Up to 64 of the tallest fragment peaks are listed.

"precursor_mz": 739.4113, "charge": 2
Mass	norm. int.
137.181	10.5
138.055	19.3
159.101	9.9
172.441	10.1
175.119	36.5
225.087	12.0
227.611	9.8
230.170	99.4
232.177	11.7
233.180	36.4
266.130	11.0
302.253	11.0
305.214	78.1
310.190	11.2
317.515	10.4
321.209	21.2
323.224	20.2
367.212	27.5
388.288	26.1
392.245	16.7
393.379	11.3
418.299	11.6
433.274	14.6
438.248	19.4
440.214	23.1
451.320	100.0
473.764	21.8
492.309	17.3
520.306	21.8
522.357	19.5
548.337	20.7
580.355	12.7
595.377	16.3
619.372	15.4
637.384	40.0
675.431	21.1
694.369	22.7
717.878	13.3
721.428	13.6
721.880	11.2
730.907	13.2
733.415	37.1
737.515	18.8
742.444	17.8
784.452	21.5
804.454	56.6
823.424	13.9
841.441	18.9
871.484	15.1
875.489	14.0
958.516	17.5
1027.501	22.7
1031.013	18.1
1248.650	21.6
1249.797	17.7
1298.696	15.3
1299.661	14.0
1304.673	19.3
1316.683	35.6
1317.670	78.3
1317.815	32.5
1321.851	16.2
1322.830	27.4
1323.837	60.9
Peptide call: [TMTpro]-SGASSFGEK[TMTpro], probability 99%
PTMs: a TMTpro tag on the N-terminus and a TMTpro tag on K9
Formula: C52[13C]14H106N12[15N]4O21
Mass error: +0.7 ppm
Share of listed intensity explained: 27%
Bond coverage: 6 of 8
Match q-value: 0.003
Measured neutral mass: 1476.808 Da
Order not fixed by the main ion series: G2-A3, G7-E8
Annotation: 305.214 [intact tag], 392.245 [b1], 451.320 [y1], 492.309 [a3], 520.306 [b3], 619.372 [y3-H2O], 637.384 [y3], 694.369 [b5], 784.452 [y4], 823.424 [b6-H2O], 841.441 [b6], 871.484 [y5], 958.516 [y6], 1027.501 [b8]

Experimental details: Organism of origin: Mus musculus. Sample conditions: strain: C57BL/6J; genotype: wild type; mixed in run: ages 6, 15, 24 and 30 months. Proteins were cut into peptides with trypsin. What were the spectra measured on? Orbitrap Fusion Lumos.